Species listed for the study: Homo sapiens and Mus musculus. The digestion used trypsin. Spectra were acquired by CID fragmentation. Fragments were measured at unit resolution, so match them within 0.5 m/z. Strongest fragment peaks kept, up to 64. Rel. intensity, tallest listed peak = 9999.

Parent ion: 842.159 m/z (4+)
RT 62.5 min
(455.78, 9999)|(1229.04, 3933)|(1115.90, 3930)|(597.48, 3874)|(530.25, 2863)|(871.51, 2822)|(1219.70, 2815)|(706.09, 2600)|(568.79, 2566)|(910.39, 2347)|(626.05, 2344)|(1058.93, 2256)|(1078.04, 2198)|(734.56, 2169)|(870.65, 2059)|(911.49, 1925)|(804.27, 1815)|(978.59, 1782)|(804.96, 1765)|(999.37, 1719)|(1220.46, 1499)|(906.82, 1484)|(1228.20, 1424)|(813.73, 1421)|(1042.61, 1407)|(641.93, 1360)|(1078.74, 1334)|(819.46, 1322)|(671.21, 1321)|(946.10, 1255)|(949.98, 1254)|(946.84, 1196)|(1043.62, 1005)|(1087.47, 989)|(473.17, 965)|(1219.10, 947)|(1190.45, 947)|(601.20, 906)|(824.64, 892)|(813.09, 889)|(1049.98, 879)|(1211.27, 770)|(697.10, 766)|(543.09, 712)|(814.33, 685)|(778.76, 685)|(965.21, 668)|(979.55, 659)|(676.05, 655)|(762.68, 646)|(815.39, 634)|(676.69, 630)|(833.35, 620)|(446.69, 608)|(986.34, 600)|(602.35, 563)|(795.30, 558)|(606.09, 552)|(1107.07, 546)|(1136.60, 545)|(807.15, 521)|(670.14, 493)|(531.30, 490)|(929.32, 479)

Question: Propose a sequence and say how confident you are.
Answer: [TMT6plex]-GQGAGAGGGSGPGAAGAGSAGC[Carbamidomethyl]TATGGPEPPDAGPK[TMT6plex]
Posterior probability: 0.99

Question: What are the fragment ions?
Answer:
  455.78 y7(2+)
  473.17 y2
  530.25 y3
  531.30 y3+i
  543.09 b4
  568.79 y9(2+)
  597.48 y10(2+)
  601.20 y4
  626.05 y11(2+)
  671.21 b6
  734.56 b18(2+)
  795.30 y6-18
  804.27 b20-18(2+)
  910.39 y7
  929.32 b10
  949.98 y18(2+)
  978.59 y19(2+)
  986.34 b11
  1042.61 y21(2+)
  1058.93 b25(2+)
  1078.04 y22(2+) or b26-18(2+)
  1087.47 b26(2+)
  1115.90 b27(2+)
  1136.60 y9
  1190.45 y25(2+)
  1219.10 y26(2+)
  1229.04 b29(2+)

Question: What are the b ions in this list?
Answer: b4, b6, b10, b11, b18, b25, b26, b27 and b29.

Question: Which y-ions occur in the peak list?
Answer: y2, y3, y4, y7, y9, y10, y11, y18, y19, y21, y25 and y26.